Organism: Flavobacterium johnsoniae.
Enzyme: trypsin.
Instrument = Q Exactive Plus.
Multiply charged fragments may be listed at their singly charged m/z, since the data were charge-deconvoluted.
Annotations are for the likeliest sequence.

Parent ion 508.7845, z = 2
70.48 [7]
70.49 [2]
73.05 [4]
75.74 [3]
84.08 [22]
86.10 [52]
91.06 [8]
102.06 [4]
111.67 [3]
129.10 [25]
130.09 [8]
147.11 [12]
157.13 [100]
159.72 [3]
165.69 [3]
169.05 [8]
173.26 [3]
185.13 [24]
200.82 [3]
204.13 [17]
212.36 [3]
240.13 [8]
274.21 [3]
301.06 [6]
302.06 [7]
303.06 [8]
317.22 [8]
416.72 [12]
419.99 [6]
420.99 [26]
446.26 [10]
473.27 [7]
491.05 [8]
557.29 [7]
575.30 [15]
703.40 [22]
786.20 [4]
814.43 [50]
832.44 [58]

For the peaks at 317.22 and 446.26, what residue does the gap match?
The observed gap, 129.04, agrees with the residue mass of glutamate (E), 129.04.

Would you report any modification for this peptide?
Modifications to report: none.

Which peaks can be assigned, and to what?
ion	m/z
y1+	147.11
y2+	204.13
y3+	317.22
y4+	446.26
y5+	575.30
y6+	703.40
y7+	832.44
y7++	416.72
y8++	473.27
b2+	185.13
y1-H2O+	129.10
y1-NH3+	130.09
y5-H2O+	557.29
y7-H2O+	814.43
a2+	157.13
imm K-NH3	84.08
imm L/I	86.10
imm E	102.06

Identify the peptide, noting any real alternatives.
1. AIEKEELGK | 0.99

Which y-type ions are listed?
y1, y2, y3, y4, y5, y6, y7 and y8.

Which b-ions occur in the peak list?
b2.